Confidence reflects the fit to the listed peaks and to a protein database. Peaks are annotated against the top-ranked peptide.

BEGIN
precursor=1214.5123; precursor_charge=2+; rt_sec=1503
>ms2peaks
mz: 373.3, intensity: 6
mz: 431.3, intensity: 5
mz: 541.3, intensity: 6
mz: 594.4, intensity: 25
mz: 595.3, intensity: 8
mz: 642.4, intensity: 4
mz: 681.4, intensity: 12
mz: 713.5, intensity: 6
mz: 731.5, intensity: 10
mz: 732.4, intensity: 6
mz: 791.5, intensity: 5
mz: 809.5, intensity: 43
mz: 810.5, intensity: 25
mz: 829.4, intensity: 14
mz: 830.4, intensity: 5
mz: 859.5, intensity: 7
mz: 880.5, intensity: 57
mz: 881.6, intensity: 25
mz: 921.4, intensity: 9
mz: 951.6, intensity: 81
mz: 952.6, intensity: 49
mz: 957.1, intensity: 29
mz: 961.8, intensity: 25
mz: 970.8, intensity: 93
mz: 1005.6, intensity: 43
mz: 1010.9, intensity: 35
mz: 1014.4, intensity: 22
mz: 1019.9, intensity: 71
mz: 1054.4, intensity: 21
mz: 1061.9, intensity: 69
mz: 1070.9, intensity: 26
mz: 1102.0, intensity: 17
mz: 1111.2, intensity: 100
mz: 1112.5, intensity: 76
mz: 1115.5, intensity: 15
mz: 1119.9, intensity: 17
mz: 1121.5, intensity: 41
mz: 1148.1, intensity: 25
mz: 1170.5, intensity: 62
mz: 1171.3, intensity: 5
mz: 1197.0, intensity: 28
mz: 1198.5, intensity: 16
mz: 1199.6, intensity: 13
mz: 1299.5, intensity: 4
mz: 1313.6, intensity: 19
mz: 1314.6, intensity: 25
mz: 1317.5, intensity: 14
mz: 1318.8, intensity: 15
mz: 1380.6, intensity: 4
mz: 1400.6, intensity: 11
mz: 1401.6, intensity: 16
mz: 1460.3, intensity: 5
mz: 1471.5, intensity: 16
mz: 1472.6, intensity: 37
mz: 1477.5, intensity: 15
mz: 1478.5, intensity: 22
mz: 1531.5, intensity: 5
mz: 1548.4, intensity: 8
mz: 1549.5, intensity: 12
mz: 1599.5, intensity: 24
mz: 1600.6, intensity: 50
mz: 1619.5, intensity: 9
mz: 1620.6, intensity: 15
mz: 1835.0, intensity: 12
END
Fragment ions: 829.4 -> y8; 1115.5 -> y11; 1317.5 -> y13; 1477.5 -> y14; 1548.4 -> y15; 1619.5 -> y16; 431.3 -> b3; 594.4 -> b4; 681.4 -> b5; 809.5 -> b6; 880.5 -> b7; 951.6 -> b8; 1198.5 -> b10; 1313.6 -> b11; 1400.6 -> b12; 1471.5 -> b13; 1599.5 -> b14; 373.3 -> y4-H2O; 731.5 -> y8-H3PO4; 859.5 -> y9-H3PO4; 1299.5 -> y13-H2O; 1531.5 -> y15-NH3; 791.5 -> b6-H2O; 595.3 -> b4 M+1; 810.5 -> b6 M+1; 830.4 -> y8 M+1; 881.6 -> b7 M+1; 952.6 -> b8 M+1; 1199.6 -> b10 M+1
Assignment: [TMT6plex]-GGSYSQAAC[Carbamidomethyl]SDSAQGS[Phospho]DVSLTA [0.80]; alternatively [TMT6plex]-GGSYSQAAC[Carbamidomethyl]SDSAQGSDVS[Phospho]LTA [0.20]
The fragments leave the site open.
From protein: HLA class I histocompatibility antigen, B alpha chain (HLA-B, P01889) | Location: 341-362 | Taxon: Homo sapiens | Measured neutral mass: 2427.010 Da

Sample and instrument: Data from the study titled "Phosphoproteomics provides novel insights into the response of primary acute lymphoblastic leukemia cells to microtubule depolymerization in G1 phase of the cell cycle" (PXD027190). The sample was prepared from Homo sapiens. Experimental condition: strain: ALL-5 primary acute lymphoblastic leukemia cells; material: cells (G1 phase, elutriated); health: acute lymphoblastic leukemia; medium: Iscove's Modified Dulbecco's Medium with supplements; extract: phosphopeptide enriched (TiO2 and Fe-NTA). Protease used: trypsin. Acquisition instrument: Orbitrap Fusion Lumos. Low-resolution MS/MS; allow 0.5 m/z on fragment masses.